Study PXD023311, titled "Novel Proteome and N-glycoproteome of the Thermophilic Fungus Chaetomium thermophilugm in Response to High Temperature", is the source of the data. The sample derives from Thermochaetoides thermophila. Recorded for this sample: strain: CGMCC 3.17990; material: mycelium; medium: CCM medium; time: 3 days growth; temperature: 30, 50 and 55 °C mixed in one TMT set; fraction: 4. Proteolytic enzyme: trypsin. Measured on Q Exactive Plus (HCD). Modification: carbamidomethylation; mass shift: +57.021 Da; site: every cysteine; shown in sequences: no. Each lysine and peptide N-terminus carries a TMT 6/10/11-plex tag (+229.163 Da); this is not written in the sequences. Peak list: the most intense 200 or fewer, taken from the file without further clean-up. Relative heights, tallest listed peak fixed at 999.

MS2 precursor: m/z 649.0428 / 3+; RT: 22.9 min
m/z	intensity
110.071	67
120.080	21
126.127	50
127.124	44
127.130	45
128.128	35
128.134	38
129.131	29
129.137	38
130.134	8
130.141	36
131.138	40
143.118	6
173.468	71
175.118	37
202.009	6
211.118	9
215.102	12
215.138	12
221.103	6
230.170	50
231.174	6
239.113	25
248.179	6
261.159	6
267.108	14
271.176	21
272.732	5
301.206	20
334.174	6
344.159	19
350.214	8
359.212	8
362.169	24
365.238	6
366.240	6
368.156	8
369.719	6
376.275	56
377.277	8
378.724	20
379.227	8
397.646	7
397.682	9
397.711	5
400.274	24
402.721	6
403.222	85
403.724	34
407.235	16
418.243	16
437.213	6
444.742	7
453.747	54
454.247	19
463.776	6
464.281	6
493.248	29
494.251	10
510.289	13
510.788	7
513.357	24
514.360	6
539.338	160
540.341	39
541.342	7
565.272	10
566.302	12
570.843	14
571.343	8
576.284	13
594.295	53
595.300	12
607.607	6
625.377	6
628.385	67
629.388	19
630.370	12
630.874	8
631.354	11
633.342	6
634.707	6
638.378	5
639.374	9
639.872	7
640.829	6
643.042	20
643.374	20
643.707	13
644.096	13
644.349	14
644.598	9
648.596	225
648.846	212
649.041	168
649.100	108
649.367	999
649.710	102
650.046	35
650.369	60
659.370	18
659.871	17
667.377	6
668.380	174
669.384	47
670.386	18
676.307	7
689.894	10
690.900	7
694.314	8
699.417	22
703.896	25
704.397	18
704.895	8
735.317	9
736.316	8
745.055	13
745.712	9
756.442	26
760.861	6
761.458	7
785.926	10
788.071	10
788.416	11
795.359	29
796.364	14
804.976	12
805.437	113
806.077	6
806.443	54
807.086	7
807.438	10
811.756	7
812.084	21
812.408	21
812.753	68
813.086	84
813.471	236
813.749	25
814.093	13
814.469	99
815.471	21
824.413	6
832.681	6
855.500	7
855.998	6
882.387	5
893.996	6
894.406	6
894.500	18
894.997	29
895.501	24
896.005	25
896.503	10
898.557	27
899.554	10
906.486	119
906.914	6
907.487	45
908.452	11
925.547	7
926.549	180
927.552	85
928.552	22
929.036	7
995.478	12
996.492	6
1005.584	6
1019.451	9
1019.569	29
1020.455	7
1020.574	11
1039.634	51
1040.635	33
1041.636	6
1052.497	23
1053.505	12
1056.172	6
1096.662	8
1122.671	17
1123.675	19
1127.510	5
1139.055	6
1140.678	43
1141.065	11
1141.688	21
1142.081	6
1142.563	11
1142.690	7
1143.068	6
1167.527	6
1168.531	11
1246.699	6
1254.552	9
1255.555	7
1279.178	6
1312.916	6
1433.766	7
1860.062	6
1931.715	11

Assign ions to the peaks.
b7 (813.471) | b8 (926.549) | y3 (668.380) | precursor 3+ (649.041) | y2 (539.338) | y5 (906.486) | y4 (805.437) | b7 iso1 (814.469) | y4 2+ (403.222) | b8 iso1 (927.552) | Imm-H (110.071) | b4 (628.385) | y3-H2O (650.369) | y1 (376.275) | y5 2+ (453.747) | y4 iso1 (806.443) | b9 (1039.634) | intact tag (230.170) | reporter (126.127) | y3 iso1 (669.384) | y5 iso1 (907.487) | reporter (127.130) | reporter (127.124) | b10 (1140.678) | reporter (131.138) | y2 iso1 (540.341) | reporter (128.134) | reporter (129.137) | reporter (130.141) | reporter (128.128) | y4 2+ iso1 (403.724) | b9 iso1 (1040.635) | y6 (1019.569) | reporter (129.131) | a8 (898.557) | b6 (756.442) | internal TH (239.113) | b12 2+ (703.896) | b3 (513.357) | b2 (400.274) | b8 iso2 (928.552) | b5 (699.417) | b7 iso2 (815.471) | b10 iso1 (1141.688) | precursor-H2O 3+ (643.042) | precursor-H2O 3+ iso1 (643.374) | b1 (301.206) | y5 2+ iso1 (454.247) | b10-H2O iso1 (1123.675) | b4 iso1 (629.388) | y3 iso2 (670.386) | b12 2+ iso1 (704.397) | y10 2+ (659.370) | y10 2+ iso1 (659.871) | b10-H2O (1122.671) | internal HE (267.108) | y6 2+ (510.289) | precursor-H2O 3+ iso2 (643.707) | internal IT (215.138) | b11-H2O 2+ (630.370) | y4-NH3 (788.416) | y6 iso1 (1020.574) | a8 iso1 (899.554) | b11 2+ (639.374) | internal TH-CO (211.118) | b11-H2O 2+ iso1 (630.874) | b12 2+ iso2 (704.895) | internal THE (368.156) | reporter (130.134) | y1 iso1 (377.277) | y2 iso2 (541.342) | b10 iso2 (1142.690) | b11 2+ iso1 (639.872) | y6 2+ iso1 (510.788) | y5-H2O 2+ (444.742) | b9 iso2 (1041.636) | b3 iso1 (514.360) | y9 (1246.699) | intact tag iso1 (231.174) | internal TH-H2O (221.103)

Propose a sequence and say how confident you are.
AVIDAGGIITHEYK 99%

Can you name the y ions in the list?
y1, y2, y3, y4, y5, y6, y9 and y10.

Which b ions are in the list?
b1, b2, b3, b4, b5, b6, b7, b8, b9, b10, b11 and b12.